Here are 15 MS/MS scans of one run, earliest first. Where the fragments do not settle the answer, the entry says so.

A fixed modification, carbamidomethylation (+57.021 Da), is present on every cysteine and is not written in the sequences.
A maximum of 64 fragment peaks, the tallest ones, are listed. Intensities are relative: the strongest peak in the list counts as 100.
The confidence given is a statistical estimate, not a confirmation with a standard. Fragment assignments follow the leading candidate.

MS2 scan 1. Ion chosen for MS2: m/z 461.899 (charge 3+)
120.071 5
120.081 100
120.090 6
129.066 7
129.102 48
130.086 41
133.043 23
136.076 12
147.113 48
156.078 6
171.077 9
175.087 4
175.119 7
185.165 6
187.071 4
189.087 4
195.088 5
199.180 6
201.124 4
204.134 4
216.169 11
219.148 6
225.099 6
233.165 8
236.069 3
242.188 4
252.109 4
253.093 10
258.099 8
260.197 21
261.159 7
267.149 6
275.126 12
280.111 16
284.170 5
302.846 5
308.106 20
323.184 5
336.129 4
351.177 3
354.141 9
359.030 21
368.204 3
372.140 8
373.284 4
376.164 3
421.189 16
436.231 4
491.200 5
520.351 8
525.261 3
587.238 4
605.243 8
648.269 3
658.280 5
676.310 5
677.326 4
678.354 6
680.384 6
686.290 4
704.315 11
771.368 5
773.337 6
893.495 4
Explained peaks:
  147.113 y1
  260.197 y2
  373.284 y3
  520.351 y4
  680.384 y5
  893.495 y8
  354.141 b3
  491.200 b4
  605.243 b6
  704.315 b7
  129.102 y1-H2O
  130.086 y1-NH3
  242.188 y2-H2O
  336.129 b3-H2O
  587.238 b6-H2O
  189.087 a2
  195.088 int HG
  225.099 int DH-CO
  233.165 int FL-CO
  252.109 int HGG
  253.093 int DH
  261.159 int FL
  275.126 int HH
  280.111 int CF-CO
  308.106 int CF
  351.177 int HGGV
  421.189 int CFL
  120.081 F immonium
  133.043 C(cam) immonium
Best hit: TDHHGGVCFLIK
Reliability: 99%
Chemical formula: C61H94N18O17S
Explained intensity: 69%
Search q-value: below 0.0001
Protein: tRNA/rRNA methyltransferase (PMI0401, B4EUY2)
Protein positions: 189-200
Protein's organism: Proteus mirabilis

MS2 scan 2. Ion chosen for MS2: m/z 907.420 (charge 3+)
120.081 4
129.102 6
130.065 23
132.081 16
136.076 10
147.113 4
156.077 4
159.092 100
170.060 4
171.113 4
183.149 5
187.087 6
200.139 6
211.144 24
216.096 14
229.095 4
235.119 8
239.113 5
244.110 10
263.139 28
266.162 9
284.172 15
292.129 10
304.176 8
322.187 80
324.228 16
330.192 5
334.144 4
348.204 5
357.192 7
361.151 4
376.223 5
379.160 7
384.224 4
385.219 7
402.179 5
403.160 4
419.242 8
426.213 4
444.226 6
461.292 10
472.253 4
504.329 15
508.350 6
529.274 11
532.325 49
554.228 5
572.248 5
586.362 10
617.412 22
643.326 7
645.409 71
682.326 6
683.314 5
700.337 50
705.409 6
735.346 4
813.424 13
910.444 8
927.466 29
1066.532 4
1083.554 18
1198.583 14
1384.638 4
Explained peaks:
  147.113 y1
  284.172 y2
  385.219 y3
  472.253 y4
  529.274 y5
  700.337 y7
  813.424 y8
  927.466 y9
  1083.554 y11
  1198.583 y12
  171.113 b2
  357.192 b3
  444.226 b4
  735.346 b6
  129.102 y1-H2O
  266.162 y2-H2O
  682.326 y7-H2O
  683.314 y7-NH3
  910.444 y9-NH3
  1066.532 y11-NH3
  426.213 b4-H2O
  229.095 int GNG
  361.151 int SQY-H2O
  379.160 int SQY
  384.224 int GVNI
  402.179 int WSQ
  136.076 Y immonium
  159.092 W immonium
Best hit: LGWSQYQSTGNNWDGVNIGNGSTHK
Reliability: 99%
Chemical formula: C117H170N36O40
Explained intensity: 41%
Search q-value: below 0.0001
Protein: Outer membrane protein A (ompA, B4EVD6)
Protein positions: 34-58
Protein's organism: Proteus mirabilis

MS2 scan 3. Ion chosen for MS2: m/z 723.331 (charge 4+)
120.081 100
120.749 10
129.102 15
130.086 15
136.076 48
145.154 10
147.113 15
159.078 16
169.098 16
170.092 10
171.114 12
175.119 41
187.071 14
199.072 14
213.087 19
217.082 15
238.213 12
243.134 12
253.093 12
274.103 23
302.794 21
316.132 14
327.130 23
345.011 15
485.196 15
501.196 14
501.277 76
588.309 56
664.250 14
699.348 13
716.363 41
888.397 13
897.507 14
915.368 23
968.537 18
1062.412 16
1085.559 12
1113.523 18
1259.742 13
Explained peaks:
  175.119 y1
  501.277 y5
  588.309 y6
  716.363 y7
  1113.523 y11
  915.368 b7
  699.348 y7-NH3
  664.250 b5-NH3
  171.114 int GL
  187.071 int EG
  199.072 int ES-H2O
  213.087 int PD
  217.082 int ES
  243.134 int LE
  253.093 int HD
  274.103 int SEG
  327.130 int YY
  120.081 F immonium
  136.076 Y immonium
Best hit: QHHDYYAFLESEGLSPDNAQSPTGAR
Reliability: 60%
Next best: another sequence or form (prob. 40%)

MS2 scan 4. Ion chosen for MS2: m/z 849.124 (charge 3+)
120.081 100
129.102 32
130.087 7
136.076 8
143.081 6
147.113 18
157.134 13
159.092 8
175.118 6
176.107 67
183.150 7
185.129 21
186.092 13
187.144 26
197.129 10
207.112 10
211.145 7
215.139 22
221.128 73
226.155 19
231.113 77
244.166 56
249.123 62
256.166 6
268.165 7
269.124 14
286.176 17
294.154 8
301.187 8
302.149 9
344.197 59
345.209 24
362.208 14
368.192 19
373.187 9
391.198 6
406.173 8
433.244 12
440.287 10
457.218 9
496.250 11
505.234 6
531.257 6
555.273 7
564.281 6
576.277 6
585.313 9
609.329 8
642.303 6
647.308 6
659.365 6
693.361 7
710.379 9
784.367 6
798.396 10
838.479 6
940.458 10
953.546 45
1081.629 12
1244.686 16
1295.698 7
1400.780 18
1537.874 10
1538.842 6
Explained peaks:
  147.113 y1
  244.166 y2
  345.209 y3
  953.546 y9
  1081.629 y10
  1244.686 y11
  1400.780 y13
  1537.874 y14
  249.123 b2
  362.208 b3
  433.244 b4
  129.102 y1-H2O
  130.087 y1-NH3
  226.155 y2-H2O
  440.287 y4-H2O
  838.479 y8-H2O
  231.113 b2-H2O
  344.197 b3-H2O
  564.281 b11-H2O^2
  221.128 a2
  143.081 int AA
  157.134 int IA-CO
  185.129 int IA
  187.144 int TI-CO
  197.129 int TI-H2O
  215.139 int TI
  256.166 int IAA
  268.165 int TIA-H2O
  269.124 int PGN
  286.176 int TIA
  294.154 int VHG
  368.192 int PGNV
  406.173 int SFGN
  457.218 int HGVY
  496.250 int PGNVQ
  120.081 F immonium
  136.076 Y immonium
Best hit: FTIAASFGNVHGVYKPGNVQLTPK
Reliability: 90%
Chemical formula: C118H181N31O32
Explained intensity: 77%
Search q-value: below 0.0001
Protein: Fructose-bisphosphate aldolase (fbaA, B4EUH9)
Protein positions: 217-240
Protein's organism: Proteus mirabilis

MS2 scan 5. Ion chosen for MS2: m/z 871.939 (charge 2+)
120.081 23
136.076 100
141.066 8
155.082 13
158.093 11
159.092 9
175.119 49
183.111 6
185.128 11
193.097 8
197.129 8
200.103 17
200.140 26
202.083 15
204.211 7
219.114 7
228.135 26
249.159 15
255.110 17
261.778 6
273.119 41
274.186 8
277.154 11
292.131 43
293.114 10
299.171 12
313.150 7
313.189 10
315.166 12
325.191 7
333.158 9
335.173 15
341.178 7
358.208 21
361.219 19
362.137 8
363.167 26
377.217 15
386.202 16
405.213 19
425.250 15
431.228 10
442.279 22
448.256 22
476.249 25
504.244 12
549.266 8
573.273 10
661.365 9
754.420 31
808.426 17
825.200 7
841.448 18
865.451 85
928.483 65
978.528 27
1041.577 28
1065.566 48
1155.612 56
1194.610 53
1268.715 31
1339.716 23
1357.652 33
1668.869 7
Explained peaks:
  175.119 y1
  274.186 y2
  361.219 y3
  661.365 y6
  808.426 y7
  865.451 y8
  978.528 y9
  1065.566 y10
  1194.610 y11
  273.119 b3
  386.202 b4
  549.266 b5
  158.093 y1-NH3
  442.279 y4-H2O
  141.066 b2-H2O
  255.110 b3-H2O
  358.208 a4
  200.140 int NL-CO
  202.083 int SN
  228.135 int NL
  249.159 int LY-CO
  277.154 int LY
  293.114 int YE
  315.166 int SNL
  405.213 int SIGF
  120.081 F immonium
  136.076 Y immonium
Best hit: ASNLYESIGFNSVSVR
Reliability: 99%
Chemical formula: C76H119N21O26
Explained intensity: 53%
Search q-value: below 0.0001
Protein: [Ribosomal protein bS18]-alanine N-acetyltransferase (rimI, B4EWW2)
Protein positions: 111-126
Protein's organism: Proteus mirabilis

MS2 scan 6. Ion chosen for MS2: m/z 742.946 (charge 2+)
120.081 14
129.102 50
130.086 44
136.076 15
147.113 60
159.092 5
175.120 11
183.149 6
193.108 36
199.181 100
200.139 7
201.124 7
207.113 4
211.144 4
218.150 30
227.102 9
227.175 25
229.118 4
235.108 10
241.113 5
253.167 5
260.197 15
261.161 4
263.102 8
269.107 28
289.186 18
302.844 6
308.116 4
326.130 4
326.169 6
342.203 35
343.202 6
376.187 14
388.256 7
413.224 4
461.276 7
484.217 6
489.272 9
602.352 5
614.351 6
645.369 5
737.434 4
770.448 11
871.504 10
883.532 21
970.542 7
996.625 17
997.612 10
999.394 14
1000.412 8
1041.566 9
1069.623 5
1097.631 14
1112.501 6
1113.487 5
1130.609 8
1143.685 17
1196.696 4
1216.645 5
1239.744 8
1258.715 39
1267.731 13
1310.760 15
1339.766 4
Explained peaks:
  147.113 y1
  218.150 y2
  289.186 y3
  388.256 y4
  614.351 y6
  770.448 y7
  883.532 y8
  996.625 y9
  1143.685 y10
  1258.715 y11
  227.175 b2
  342.203 b3
  489.272 b4
  602.352 b5
  1097.631 b9
  1196.696 b10
  1267.731 b11
  129.102 y1-H2O
  130.086 y1-NH3
  200.139 y2-H2O
  201.124 y2-NH3
  199.181 a2
  461.276 a4
  1239.744 a11
  227.102 int PE
  229.118 int ID
  235.108 int DF-CO
  261.161 int FL
  263.102 int DF
  326.169 int PEV
  376.187 int IDF
  120.081 F immonium
Best hit: LIDFLLRPEVAAK
Reliability: 99%
Chemical formula: C70H117N17O18
Explained intensity: 69%
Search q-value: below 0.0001
Protein: Putrescine-binding periplasmic protein (potD, B4EYH9)
Protein positions: 273-285
Protein's organism: Proteus mirabilis

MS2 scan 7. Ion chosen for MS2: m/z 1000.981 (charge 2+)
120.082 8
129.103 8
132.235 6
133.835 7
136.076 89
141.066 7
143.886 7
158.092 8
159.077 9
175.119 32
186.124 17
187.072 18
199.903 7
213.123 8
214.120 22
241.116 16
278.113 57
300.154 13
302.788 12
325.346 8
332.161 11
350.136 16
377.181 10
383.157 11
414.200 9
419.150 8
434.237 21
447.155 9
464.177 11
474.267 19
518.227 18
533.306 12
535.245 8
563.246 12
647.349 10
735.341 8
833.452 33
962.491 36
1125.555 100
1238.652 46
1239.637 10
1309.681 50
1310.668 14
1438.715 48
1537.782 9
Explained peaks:
  175.119 y1
  434.237 y4
  533.306 y5
  647.349 y6
  833.452 y8
  962.491 y9
  1125.555 y10
  1238.652 y11
  1309.681 y12
  1438.715 y13
  1537.782 y14
  187.072 b2
  350.136 b3
  464.177 b4
  563.246 b5
  158.092 y1-NH3
  447.155 b4-NH3
  159.077 a2
  186.124 int NV-CO
  214.120 int NV
  278.113 int YN
  300.154 int VEA
  377.181 int YNV
  414.200 int NVEA
  136.076 Y immonium
Best hit: GEYNVEAIYESVNVSTAR
Reliability: 99%
Chemical formula: C86H133N23O32
Explained intensity: 78%
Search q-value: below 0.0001
Protein: Peptide chain release factor 3 (prfC, B4EWB0)
Protein positions: 455-472
Protein's organism: Proteus mirabilis

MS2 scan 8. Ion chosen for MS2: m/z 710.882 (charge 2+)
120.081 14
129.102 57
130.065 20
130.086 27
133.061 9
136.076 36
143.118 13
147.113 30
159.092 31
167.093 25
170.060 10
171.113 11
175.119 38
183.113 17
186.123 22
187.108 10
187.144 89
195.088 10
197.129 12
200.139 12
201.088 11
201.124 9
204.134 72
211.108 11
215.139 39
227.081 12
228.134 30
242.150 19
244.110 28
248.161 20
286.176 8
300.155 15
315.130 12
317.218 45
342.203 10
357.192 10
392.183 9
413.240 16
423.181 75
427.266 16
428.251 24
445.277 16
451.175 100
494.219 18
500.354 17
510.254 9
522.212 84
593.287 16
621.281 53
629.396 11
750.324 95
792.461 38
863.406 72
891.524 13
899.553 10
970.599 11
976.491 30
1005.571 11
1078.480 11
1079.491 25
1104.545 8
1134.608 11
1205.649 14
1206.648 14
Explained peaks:
  147.113 y1
  204.134 y2
  317.218 y3
  215.139 b2
  286.176 b3
  1104.545 b10
  129.102 y1-H2O
  130.086 y1-NH3
  186.123 y2-H2O
  187.108 y2-NH3
  510.254 y9-NH3^2
  197.129 b2-H2O
  187.144 a2
  120.081 F immonium
  136.076 Y immonium
Best hit: TIAVNTYGFHIGK
Reliability: 90%
Chemical formula: C66H101N17O18
Explained intensity: 29%
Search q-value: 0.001

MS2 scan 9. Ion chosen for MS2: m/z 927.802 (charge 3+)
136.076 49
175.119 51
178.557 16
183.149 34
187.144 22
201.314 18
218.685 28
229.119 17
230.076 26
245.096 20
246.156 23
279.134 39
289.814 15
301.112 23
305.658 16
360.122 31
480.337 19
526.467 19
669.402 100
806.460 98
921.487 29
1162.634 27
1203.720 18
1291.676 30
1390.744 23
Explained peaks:
  175.119 y1
  246.156 y2
  669.402 y6
  806.460 y7
  921.487 y8
  1162.634 y10
  1291.676 y11
  1390.744 y12
  183.149 a2
  229.119 int VE
  230.076 int ND
  245.096 int PM[Oxidation]
  301.112 int NDA
  360.122 int PM[Oxidation]D
  136.076 Y immonium
Best hit: LPM[Oxidation]DYQTINDAIVELQDHPNLVAR
Reliability: 90%
Chemical formula: C121H193N33O40S
Explained intensity: 73%
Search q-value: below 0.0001
Protein: peptidoglycan lytic exotransglycosylase (slt, B4EY49)
Protein positions: 203-226
Protein's organism: Proteus mirabilis

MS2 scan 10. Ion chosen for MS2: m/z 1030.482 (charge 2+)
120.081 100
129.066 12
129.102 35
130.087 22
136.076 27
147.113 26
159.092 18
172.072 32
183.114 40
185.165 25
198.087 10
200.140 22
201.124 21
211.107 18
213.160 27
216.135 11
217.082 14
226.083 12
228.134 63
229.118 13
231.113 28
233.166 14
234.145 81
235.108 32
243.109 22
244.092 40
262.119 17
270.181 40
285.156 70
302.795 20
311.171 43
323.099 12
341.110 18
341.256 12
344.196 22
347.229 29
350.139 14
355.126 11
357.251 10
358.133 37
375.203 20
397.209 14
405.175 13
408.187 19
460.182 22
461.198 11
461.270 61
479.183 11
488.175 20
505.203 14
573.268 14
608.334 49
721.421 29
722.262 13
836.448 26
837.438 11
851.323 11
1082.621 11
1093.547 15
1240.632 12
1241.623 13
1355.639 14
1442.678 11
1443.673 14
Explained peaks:
  147.113 y1
  234.145 y2
  347.229 y3
  461.270 y4
  608.334 y5
  721.421 y6
  836.448 y7
  1093.547 y9
  1240.632 y10
  1355.639 y11
  1442.678 y12
  228.134 b2
  285.156 b3
  129.102 y1-H2O
  130.087 y1-NH3
  216.135 y2-H2O
  211.107 b2-NH3
  200.140 a2
  129.066 int GA
  172.072 int NG
  183.114 int LS-H2O
  201.124 int LS
  229.118 int DL
  235.108 int FS
  243.109 int NGA
  244.092 int QD
  262.119 int FN
  358.133 int NGAD
  375.203 int LFN
  405.175 int FEQ
  120.081 F immonium
  1443.673 y12 M+1
Best hit: INGADFSDFEQDLFNLSK
Reliability: 99%
Chemical formula: C92H134N22O32
Explained intensity: 64%
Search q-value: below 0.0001
Protein: Glutamate synthase [NADPH] large chain (gltB, B4EXM7)
Protein positions: 752-769
Protein's organism: Proteus mirabilis

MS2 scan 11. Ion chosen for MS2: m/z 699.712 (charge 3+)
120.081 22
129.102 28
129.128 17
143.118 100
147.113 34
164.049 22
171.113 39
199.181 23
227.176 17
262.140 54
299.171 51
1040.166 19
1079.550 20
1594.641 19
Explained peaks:
  147.113 y1
  262.140 y2
  1079.550 y9
  171.113 b2
  299.171 b3
  129.102 y1-H2O
  143.118 a2
  199.181 int LL-CO
  227.176 int LL
  120.081 F immonium
Best hit: GLQLLIDAGHSLDEFLIDK
Reliability: 90%
Chemical formula: C95H153N23O30
Explained intensity: 84%
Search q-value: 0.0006
Protein: HN-S family DNA-binding protein (PMIP26, B1VJ65)
Protein positions: 130-148
Protein's organism: Proteus mirabilis

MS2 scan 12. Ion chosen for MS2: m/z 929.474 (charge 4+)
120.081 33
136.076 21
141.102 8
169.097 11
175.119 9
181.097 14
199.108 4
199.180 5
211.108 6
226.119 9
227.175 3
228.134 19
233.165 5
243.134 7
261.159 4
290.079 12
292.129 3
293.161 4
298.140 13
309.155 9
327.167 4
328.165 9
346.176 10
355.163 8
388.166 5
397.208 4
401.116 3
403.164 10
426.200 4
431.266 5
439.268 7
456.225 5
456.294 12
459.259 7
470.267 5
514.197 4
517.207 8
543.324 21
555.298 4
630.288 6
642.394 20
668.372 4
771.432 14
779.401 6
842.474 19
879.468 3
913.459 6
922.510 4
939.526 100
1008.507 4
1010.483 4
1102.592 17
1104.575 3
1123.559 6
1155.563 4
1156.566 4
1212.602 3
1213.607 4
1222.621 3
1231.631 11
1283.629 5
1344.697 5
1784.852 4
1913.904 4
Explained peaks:
  175.119 y1
  456.294 y4
  543.324 y5
  642.394 y6
  771.432 y7
  842.474 y8
  939.526 y9
  470.267 y9^2
  1102.592 y10
  1231.631 y11
  228.134 b2
  388.166 b3
  517.207 b4
  630.288 b5
  1784.852 b15
  439.268 y4-NH3
  211.108 b2-NH3
  141.102 int PA-CO
  169.097 int PA
  181.097 int PT-H2O
  199.108 int PT
  199.180 int LI-CO
  226.119 int QP
  227.175 int LI
  233.165 int IF-CO
  243.134 int EI
  261.159 int IF
  290.079 int CE
  298.140 int PAE
  309.155 int QPT-H2O
  327.167 int QPT
  328.165 int PTF-H2O
  346.176 int PTF
  397.208 int PAEV
  403.164 int CEI
  459.259 int PTFI
  120.081 F immonium
  136.076 Y immonium
Best hit: VQCEIFEEVAESHLIQPTFIIEYPAEVSPLAR
Reliability: 90%
Chemical formula: C169H260N40O52S
Explained intensity: 81%
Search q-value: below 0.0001
Protein: Lysine--tRNA ligase (lysS, B4F0M6)
Protein positions: 370-401
Protein's organism: Proteus mirabilis

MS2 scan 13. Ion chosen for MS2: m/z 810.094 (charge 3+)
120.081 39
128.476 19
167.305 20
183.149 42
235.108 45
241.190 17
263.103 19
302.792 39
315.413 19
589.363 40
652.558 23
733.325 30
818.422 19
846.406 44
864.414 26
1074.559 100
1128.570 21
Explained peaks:
  589.363 y5
  864.414 y7
  1074.559 y9
  263.103 b2
  733.325 b6
  846.406 b7
  235.108 a2
  120.081 F immonium
Best hit: DFFSVHLPANILPLCDLSTLR
Reliability: 90%
Chemical formula: C111H174N28O31S
Explained intensity: 61%
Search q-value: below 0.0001
Protein: Transposase (PMI2627, B4EXZ5)
Protein positions: 26-46
Protein's organism: Proteus mirabilis

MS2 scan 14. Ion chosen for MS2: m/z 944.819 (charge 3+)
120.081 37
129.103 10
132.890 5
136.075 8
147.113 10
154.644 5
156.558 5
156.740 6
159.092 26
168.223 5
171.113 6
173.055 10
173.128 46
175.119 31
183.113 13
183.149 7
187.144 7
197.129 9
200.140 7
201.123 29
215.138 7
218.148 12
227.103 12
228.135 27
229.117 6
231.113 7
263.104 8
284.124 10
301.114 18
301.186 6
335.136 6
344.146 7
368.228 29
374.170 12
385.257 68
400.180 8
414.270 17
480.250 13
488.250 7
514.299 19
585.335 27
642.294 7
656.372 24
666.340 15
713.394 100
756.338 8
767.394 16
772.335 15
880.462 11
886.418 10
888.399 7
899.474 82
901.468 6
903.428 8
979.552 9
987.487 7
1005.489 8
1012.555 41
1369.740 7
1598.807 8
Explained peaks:
  175.119 y1
  385.257 y3
  514.299 y4
  585.335 y5
  656.372 y6
  713.394 y7
  899.474 y8
  1012.555 y9
  228.135 b2
  642.294 b6
  368.228 y3-NH3
  772.335 b7-NH3
  200.140 a2
  173.055 int GD
  173.128 int IS-CO
  183.113 int IS-H2O
  201.123 int IS
  227.103 int PE
  284.124 int GPE
  301.114 int GDQ
  374.170 int PEF
  400.180 int VGDQ
  120.081 F immonium
  159.092 W immonium
Best hit: LNMGPEFISAFTVGDQLLWGAAEPLR
Reliability: 90%
Chemical formula: C130H198N32O37S
Explained intensity: 70%
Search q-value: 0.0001
Protein: Aspartate-semialdehyde dehydrogenase (asd, B4F0U9)
Protein positions: 336-361
Protein's organism: Proteus mirabilis

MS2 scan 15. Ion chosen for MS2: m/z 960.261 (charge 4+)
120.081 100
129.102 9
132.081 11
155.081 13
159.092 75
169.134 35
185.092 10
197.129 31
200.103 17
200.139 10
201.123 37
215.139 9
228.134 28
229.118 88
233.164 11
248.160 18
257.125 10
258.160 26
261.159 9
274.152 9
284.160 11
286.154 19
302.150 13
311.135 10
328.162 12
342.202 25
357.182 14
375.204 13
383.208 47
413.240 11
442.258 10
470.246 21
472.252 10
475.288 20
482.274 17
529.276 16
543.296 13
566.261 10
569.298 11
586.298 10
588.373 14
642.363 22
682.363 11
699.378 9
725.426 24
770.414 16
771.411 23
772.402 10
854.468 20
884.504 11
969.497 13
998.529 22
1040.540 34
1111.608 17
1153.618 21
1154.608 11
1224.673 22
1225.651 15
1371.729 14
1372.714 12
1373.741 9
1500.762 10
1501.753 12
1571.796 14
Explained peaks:
  248.160 y2
  475.288 y4
  588.373 y5
  725.426 y6
  854.468 y7
  969.497 y8
  1040.540 y9
  1153.618 y10
  1224.673 y11
  1371.729 y12
  1500.762 y13
  1571.796 y14
  229.118 b2
  342.202 b3
  413.240 b4
  771.411 b8
  884.504 b9
  998.529 b10
  1111.608 b11
  129.102 y1-H2O
  201.123 a2
  155.081 int GP
  169.134 int PV-CO
  185.092 int SP
  197.129 int PV
  200.103 int AQ
  200.139 int IN-CO
  215.139 int IT
  228.134 int IN
  233.164 int FI-CO
  257.125 int QQ
  258.160 int VW-CO
  261.159 int FI
  284.160 int SPV
  286.154 int VW
  302.150 int PGF
  328.162 int AQQ
  375.204 int FIN
  383.208 int PVW
  482.274 int PVWV
  529.276 int PGFIN
  642.363 int PGFINI
  120.081 F immonium
  159.092 W immonium
  1501.753 y13 M+1
Best hit: VEIAGPGFINIFLSPVWVAQQAEFALADEHLNITK
Reliability: 99%
Chemical formula: C180H273N43O50
Explained intensity: 82%
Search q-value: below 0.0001
Protein: Arginine--tRNA ligase (argS, B4ETN5)
Protein positions: 75-109
Protein's organism: Proteus mirabilis

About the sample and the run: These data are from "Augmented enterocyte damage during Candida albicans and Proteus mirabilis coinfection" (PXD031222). The study's record names Candida albicans and Proteus mirabilis HI4320. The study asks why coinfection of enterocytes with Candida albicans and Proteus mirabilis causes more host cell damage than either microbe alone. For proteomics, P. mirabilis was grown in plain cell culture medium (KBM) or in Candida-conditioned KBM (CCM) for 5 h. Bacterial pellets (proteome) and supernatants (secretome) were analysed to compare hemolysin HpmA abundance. Pellets were bead-beaten in SDS lysis buffer; supernatants were concentrated on C4 SPE. Proteins were reduced, alkylated, acetone-precipitated and digested with trypsin/LysC. Nano-LC on a 50 cm C18 column, positive ESI, Q Exactive HF data-dependent Top15 HCD, label-free. Experimental condition: strain: HI4320; medium: KBM cell culture medium; treatment: none (unconditioned medium); time: 5 h. Enzyme used for proteolysis: trypsin. Tandem mass spectra were obtained on Q Exactive HF.